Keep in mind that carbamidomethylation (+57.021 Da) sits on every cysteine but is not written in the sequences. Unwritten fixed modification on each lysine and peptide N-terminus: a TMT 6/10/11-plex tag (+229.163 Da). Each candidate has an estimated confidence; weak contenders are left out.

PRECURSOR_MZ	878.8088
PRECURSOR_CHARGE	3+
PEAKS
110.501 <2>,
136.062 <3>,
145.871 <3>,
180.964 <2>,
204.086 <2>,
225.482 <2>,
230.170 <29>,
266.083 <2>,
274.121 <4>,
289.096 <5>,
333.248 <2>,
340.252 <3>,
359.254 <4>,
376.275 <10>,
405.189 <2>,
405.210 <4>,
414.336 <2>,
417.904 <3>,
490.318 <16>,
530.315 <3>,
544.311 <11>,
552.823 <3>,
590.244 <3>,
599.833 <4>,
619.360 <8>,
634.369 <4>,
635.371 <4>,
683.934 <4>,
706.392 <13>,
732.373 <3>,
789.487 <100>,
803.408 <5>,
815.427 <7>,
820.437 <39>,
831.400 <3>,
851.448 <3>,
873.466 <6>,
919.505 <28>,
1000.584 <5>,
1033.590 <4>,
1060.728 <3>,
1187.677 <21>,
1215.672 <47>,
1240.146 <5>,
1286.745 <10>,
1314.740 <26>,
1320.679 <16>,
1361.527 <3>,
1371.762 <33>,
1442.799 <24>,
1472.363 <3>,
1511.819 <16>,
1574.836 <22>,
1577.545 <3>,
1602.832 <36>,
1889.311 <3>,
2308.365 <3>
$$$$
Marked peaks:
y1 +K: 376.275
y2 +N: 490.318
y3 +E: 619.360
y4 +S: 706.392
y5 +N: 820.437
y6 +V: 919.505
y10: 1320.679
b3 +SKD: 789.487
b5 +PN: 1000.584
b6²⁺ +S: 544.311
b7 +Q: 1215.672
b8 +V: 1314.740
b9 +G: 1371.762
b10 +A: 1442.799
b11 +C: 1602.832
y5-NH3: 803.408
a7: 1187.677
a8: 1286.745
a11: 1574.836
internal-CI: 274.121
internal-GAC: 289.096
tag ion: 230.170
Top hit: SKDPNSQVGACIVNSENK (confident, 99%)
PTMs: only the fixed ones | Theoretical neutral mass: 2633.4051 Da | Precursor error: -0.2 ppm | Share of listed intensity explained: 80% | Source protein: Deoxycytidylate deaminase (DCTD, P32321) | Taxon: Homo sapiens

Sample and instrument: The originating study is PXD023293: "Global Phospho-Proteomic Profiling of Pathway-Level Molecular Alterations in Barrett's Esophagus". Sample: Homo sapiens. Conditions of this sample: material: esophageal biopsy; multiplexed: Barrett's esophagus, paired adjacent normal and non-Barrett's control biopsies. The sample was digested using trypsin. Measurements were performed with Q Exactive HF-X as the instrument. Where isotope peaks gave a fragment's charge, it was converted to its singly charged m/z.